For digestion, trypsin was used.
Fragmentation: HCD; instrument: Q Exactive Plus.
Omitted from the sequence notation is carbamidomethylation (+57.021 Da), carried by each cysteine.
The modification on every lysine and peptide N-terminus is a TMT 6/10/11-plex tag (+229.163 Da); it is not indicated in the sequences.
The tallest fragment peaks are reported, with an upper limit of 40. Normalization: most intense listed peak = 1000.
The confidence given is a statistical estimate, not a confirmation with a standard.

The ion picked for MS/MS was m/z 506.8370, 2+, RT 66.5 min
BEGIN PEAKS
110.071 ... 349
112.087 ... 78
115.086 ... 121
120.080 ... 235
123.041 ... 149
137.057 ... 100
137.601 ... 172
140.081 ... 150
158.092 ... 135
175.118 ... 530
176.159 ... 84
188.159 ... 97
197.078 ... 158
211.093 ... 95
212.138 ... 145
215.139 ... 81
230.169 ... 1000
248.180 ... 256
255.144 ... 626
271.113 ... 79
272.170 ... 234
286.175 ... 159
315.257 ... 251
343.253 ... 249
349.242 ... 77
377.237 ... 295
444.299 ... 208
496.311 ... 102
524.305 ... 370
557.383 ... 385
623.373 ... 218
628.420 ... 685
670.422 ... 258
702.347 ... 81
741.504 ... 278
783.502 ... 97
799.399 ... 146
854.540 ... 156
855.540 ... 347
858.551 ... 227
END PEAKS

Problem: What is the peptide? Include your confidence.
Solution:
1. ITLALPR [98%]

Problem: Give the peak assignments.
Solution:
Imm-R-NH3	112.09
y1-NH3+	158.09
y1+	175.12
TL internal	215.14
intact tag	230.17
y2-NH3+	255.14
y2+	272.17
TLA internal	286.18
a1+	315.26
b1+	343.25
b2+	444.30
b3+	557.38
b4+	628.42
y6+	670.42
b5+	741.50

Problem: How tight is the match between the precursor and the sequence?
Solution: The computed m/z is 506.8395; the error is therefore -4.8 ppm.